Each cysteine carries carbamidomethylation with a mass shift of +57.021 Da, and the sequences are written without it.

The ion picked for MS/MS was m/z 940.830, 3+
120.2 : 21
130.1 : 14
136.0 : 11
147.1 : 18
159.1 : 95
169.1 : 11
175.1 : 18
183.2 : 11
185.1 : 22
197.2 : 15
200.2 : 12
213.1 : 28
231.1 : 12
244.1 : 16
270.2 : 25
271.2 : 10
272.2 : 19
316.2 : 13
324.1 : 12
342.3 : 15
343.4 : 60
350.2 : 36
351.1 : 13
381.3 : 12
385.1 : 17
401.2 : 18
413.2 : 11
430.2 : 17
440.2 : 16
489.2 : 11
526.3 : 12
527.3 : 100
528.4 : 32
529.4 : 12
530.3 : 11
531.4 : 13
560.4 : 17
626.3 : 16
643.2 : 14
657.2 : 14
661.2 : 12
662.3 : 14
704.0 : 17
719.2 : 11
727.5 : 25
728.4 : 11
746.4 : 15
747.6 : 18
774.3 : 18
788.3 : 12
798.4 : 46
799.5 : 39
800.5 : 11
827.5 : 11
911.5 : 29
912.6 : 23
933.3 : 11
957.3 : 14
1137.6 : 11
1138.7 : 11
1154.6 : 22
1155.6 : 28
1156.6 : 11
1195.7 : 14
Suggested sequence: VLHPIWEFDGPDLFGWIATVPSPVK
Confidence: very strong
Modified residues: none; Elemental formula: C138H198N30O34; Calculated mass: 2819.4687 Da; Intensity explained: 49%; Source protein: Uncharacterized protein (MSMEI_0938, I7FEY9); Protein's organism: Mycolicibacterium smegmatis; Measured neutral mass: 2819.468 Da
What each peak is:
527.3  y5
159.1  W immonium
343.4  y3
798.4  y8
350.2  b3
528.4  y5 M+1
911.5  y9
213.1  b2
727.5  y7
1154.6  y11
185.1  a2
147.1  y1
704.0  b12++
560.4  b5
430.2  y4
626.3  y6
746.4  b6
130.1  y1-NH3
1137.6  b9 or y11-NH3
413.2  y4-NH3

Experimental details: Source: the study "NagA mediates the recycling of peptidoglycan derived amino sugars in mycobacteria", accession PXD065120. The sample analysed here came from Mycolicibacterium smegmatis. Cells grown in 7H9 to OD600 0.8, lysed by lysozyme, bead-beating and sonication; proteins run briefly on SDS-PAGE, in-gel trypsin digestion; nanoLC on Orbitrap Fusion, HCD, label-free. enzyme=trypsin. Recorded on Orbitrap Fusion. MS2 resolution: low (0.5 m/z tolerance).